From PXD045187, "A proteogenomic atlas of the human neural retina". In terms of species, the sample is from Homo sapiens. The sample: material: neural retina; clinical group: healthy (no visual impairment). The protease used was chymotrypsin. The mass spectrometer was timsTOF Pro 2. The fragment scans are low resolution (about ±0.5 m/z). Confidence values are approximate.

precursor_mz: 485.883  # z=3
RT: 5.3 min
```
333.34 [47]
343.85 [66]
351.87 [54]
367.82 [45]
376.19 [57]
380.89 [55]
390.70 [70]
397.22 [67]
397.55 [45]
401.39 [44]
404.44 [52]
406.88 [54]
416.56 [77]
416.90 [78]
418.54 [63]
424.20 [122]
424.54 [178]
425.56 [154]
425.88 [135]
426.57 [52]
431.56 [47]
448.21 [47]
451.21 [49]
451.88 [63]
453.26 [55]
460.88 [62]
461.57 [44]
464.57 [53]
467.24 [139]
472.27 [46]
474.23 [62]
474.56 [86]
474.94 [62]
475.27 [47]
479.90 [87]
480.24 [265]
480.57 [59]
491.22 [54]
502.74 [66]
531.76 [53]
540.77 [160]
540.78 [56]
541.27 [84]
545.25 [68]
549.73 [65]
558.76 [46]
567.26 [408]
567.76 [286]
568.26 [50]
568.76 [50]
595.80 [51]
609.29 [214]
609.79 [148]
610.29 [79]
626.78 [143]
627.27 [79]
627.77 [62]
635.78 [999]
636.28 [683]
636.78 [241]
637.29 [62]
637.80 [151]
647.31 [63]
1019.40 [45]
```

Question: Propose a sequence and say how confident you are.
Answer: GKHNERQDDHGY
Match confidence: 0.99

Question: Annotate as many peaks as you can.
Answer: y3 = 376.19; y4 = 491.22; y6++ = 367.82; y8 = 1019.40; y9++ = 567.26; y10++ = 635.78; y10+++ = 424.54; y11+++ = 467.24; b7++ = 425.88; b9++ = 540.77; b10++ = 609.29; y10-H2O++ = 626.78; prec-H2O+++ = 480.24